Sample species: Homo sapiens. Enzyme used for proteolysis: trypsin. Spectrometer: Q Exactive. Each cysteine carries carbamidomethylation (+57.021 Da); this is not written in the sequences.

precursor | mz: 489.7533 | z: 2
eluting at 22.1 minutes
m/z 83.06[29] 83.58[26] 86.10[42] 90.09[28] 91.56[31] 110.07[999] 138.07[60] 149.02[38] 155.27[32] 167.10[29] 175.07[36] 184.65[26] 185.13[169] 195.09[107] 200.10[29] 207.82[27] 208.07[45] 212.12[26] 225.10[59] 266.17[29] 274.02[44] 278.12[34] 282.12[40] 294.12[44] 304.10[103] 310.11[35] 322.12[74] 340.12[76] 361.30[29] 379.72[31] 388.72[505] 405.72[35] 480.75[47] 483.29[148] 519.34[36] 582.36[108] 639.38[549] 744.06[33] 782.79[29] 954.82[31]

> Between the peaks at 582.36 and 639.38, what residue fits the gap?
The separation is 57.02, consistent with glycine (G) at residue mass 57.02.

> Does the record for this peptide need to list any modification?
Yes. Present: a heavy SILAC label on R9.

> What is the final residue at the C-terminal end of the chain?
Residue: arginine (R).

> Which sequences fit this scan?
1) DSHGVAQVR[+10.0083] (99%)

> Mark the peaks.
110.07	immonium H
175.07	a2
185.13	y1
195.09	int(HG)
200.10	int(AQ)
225.10	int(SH)
282.12	int(SHG)
322.12	b3-H2O
340.12	b3
388.72	y7++
480.75	p-H2O++
483.29	y4
582.36	y5
639.38	y6